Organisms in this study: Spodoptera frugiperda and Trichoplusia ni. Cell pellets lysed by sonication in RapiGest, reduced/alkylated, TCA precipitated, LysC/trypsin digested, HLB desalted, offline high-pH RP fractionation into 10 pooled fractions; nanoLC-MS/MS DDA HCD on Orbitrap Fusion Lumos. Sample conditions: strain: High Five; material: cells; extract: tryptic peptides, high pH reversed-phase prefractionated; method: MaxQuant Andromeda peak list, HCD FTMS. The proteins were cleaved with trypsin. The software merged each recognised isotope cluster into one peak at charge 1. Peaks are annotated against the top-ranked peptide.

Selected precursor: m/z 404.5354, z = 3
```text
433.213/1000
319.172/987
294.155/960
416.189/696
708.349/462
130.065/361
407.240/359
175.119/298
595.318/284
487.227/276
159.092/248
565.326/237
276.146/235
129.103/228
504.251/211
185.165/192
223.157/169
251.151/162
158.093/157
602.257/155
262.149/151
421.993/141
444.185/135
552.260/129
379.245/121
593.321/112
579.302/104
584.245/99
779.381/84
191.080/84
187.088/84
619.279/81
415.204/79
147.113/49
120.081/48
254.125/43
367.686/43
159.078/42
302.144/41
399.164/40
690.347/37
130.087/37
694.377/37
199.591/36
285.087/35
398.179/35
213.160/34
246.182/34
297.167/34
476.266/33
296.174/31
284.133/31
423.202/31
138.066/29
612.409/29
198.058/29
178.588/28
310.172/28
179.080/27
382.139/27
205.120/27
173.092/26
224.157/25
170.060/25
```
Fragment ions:
175.119	y1 +R
262.149	y2 +S
319.172	y3 +G
433.213	y4 +N
504.251	y5 +A
619.279	y6 +D
294.155	b3 +GVH
407.240	b4 +I
593.321	b5 +W
297.167	b5²⁺
708.349	b6 +D
779.381	b7 +A
158.093	y1-NH3
302.144	y3-NH3
415.204	y4-H2O
416.189	y4-NH3
487.227	y5-NH3
602.257	y6-NH3
276.146	b3-H2O
129.103	a2
379.245	a4
565.326	a5
223.157	int(HI-CO)
251.151	int(HI)
552.260	int(HIWD)
159.092	immonium W
Putative peptide: GVHIWDANGSR - 99%
Mass error: +0.0 ppm | Matched intensity: 76% | Backbone bonds with an ion: 8 of 10 | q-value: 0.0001 | Source protein: Thymidylate synthase (LOC113508501, A0A7E5X405) | Protein positions: 91-101 | Precursor neutral mass: 1210.584 Da | Order not shown by the fragments: G1-H3